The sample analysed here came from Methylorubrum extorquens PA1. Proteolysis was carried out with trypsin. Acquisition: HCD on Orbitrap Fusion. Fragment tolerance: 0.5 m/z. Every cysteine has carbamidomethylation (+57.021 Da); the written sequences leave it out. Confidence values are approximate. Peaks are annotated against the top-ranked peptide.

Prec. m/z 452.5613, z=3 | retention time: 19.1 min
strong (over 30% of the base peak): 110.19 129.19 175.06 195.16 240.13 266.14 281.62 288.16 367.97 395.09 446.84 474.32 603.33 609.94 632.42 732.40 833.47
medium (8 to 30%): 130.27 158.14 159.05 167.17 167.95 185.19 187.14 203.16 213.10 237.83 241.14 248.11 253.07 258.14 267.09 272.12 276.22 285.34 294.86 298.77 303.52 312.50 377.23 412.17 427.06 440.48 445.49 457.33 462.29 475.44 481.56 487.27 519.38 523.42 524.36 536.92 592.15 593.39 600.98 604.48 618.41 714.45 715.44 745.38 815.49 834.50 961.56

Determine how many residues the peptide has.
Residues: 11.

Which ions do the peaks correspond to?
110.19 Imm-H | 158.14 y1-17 | 159.05 Imm-W | 167.17 a2 | 175.06 y1 | 195.16 b2 | 237.83 y3^2+ | 248.11 b3-18 | 266.14 b3 | 288.16 y2 | 377.23 b7^2+ or b4-18 | 395.09 b4 | 446.84 p-18^3+ | 474.32 y3 | 475.44 y3 isotope | 481.56 y7^2+ | 523.42 b5 | 524.36 b5 isotope | 603.33 y4 | 604.48 y4 isotope | 609.94 y10^2+ | 732.40 y5 | 833.47 y6 | 834.50 y6 isotope | 961.56 y7

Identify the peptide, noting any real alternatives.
{"HGAEKTEEWLR": "99%"}

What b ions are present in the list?
b2, b3, b4 and b5.

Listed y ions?
y1, y2, y3, y4, y5, y6, y7 and y10.

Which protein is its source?
Iron ABC transporter substrate-binding protein (BK022_05470, A0A1S1PBS0), residues 176 to 186; the same sequence is also encoded elsewhere (other genes: 1).

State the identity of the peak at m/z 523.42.
Assignment for m/z 523.42: b5, i.e. the first 5 residues (HGAEK), charge 1+.